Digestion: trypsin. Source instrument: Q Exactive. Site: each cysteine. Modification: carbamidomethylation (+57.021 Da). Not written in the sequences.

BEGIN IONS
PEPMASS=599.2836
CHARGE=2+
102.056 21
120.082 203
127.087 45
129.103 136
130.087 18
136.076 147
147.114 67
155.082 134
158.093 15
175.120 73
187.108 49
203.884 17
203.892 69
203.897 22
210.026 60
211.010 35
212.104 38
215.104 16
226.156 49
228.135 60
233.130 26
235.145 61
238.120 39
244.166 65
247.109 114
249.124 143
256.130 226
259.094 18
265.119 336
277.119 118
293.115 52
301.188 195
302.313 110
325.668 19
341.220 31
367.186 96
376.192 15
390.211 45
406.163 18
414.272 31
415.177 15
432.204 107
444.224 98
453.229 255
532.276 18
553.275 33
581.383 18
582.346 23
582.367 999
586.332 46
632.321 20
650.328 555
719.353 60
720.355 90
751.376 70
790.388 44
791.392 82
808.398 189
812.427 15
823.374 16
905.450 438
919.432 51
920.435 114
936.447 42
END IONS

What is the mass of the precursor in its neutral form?
By the relation M = (m/z − 1.00728) × 2, M is 1196.553 Da.

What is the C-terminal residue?
Arginine (R)

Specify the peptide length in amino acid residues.
The peptide is 10 residues long.

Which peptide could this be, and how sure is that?
EYPGTPYSQR - very high

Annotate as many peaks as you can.
| m/z | ion |
|---|---|
| 175.12 | y1 |
| 390.21 | y3 |
| 553.28 | y4 |
| 650.33 | y5 |
| 325.67 | y5^2 |
| 751.38 | y6 |
| 376.19 | y6^2 |
| 808.40 | y7 |
| 905.45 | y8 |
| 453.23 | y8^2 |
| 293.12 | b2 |
| 158.09 | y1-NH3 |
| 632.32 | y5-H2O |
| 367.19 | y6-H2O^2 |
| 790.39 | y7-H2O |
| 444.22 | y8-H2O^2 |
| 102.06 | a1 |
| 265.12 | a2 |
| 238.12 | internal PGT-H2O |
| 256.13 | internal PGT |
| 136.08 | Y immonium |

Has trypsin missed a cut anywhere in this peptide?
None were missed.

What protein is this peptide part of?
Caprin family member 2 (CAPRIN2, A0A3Q1MWB6), residues 810 to 819.

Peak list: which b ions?
b2.